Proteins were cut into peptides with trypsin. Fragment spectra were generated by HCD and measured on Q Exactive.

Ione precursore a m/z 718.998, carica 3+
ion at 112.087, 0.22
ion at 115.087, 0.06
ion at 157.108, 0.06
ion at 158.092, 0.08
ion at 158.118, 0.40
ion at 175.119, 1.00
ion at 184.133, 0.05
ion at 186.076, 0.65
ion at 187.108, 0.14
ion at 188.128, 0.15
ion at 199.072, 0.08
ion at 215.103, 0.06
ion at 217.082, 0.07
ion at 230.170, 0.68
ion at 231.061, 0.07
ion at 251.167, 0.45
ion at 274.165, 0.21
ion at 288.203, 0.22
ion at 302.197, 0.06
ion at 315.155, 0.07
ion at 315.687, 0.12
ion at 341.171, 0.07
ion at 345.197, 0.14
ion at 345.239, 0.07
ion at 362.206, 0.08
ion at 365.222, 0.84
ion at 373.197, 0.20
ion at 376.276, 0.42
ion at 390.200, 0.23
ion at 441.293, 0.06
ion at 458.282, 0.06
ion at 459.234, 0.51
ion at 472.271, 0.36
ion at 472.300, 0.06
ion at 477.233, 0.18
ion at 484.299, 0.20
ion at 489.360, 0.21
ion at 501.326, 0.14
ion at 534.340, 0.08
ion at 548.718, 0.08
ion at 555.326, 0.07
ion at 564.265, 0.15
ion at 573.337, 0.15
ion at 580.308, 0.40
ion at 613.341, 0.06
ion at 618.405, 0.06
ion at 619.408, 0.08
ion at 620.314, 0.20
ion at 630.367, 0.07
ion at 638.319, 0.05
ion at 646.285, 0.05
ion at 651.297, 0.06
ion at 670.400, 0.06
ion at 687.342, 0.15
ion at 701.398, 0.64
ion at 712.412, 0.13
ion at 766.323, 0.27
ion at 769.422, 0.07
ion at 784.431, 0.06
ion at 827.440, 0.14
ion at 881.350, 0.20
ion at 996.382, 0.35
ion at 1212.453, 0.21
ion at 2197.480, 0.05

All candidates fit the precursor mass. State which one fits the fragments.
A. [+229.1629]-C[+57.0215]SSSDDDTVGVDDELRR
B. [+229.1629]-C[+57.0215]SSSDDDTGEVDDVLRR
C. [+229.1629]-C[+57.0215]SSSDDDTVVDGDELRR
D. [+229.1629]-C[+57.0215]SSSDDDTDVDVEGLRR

Answer: D
Totals of matched b and y ions: 10 for A, 9 for B, 11 for C and 16 for D.

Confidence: confident
Assignments:
ion	m/z
immonium R-NH3	112.087
y1-H2O	157.108
y1-NH3	158.092
y1	175.119
int(DV-CO)	187.108
int(DT-H2O)	199.072
int(DV)	215.103
int(DT)	217.082
tag ion	230.170
int(DD)	231.061
y4^2+	251.167
y5^2+	315.687
a1	362.206
y6^2+	365.222
b1	390.200
y8^2+	472.271
b2	477.233
y4-NH3	484.299
y4	501.326
b3	564.265
y10^2+	580.308
y5-NH3	613.341
y5	630.367
b4	651.297
y6-NH3	712.412
b5	766.323
y7-NH3	827.440
b6	881.350
b7	996.382
b9	1212.453